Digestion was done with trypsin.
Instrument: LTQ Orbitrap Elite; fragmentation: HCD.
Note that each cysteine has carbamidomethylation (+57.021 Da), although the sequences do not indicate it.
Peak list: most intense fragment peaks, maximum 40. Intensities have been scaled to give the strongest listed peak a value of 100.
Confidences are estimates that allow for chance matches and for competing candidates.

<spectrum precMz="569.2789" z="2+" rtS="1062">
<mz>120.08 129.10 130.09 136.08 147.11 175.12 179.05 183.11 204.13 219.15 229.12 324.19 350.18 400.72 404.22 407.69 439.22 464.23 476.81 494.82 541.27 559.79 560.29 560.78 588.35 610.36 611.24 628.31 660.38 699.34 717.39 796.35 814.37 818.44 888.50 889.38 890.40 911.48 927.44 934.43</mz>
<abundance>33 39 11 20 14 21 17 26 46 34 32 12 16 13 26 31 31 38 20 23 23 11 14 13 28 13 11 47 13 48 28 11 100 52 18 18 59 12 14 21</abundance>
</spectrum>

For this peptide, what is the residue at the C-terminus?
Residue: lysine (K).

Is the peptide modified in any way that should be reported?
Yes, the following: cyclisation to pyroglutamate on the N-terminus.

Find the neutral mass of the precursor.
In daltons, 1136.543, from (m/z − 1.00728) × 2.

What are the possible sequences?
[-17.0265]-QVIDASHAEGK
Assignment confidence: high

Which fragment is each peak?
129.10 y1-H2O
130.09 y1-NH3
147.11 y1
183.11 a2
204.13 y2
229.12 internal ID
324.19 b3
350.18 y7^2+
404.22 y4
407.69 y8^2+
439.22 b4
464.23 y9^2+
541.27 y5
560.78 precursor-NH3^2+
628.31 y6
699.34 y7
796.35 y8-H2O
814.37 y8
927.44 y9
934.43 b9

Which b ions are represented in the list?
b3, b4 and b9.

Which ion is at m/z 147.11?
m/z 147.11 is labelled y1, which refers to the last residue (K), charge 1+.

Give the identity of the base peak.
The m/z 814.37 peak is y8, meaning the last 8 residues (DASHAEGK), charge 1+.

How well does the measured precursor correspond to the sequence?
Theory gives m/z 569.2804; the error is then -2.6 ppm.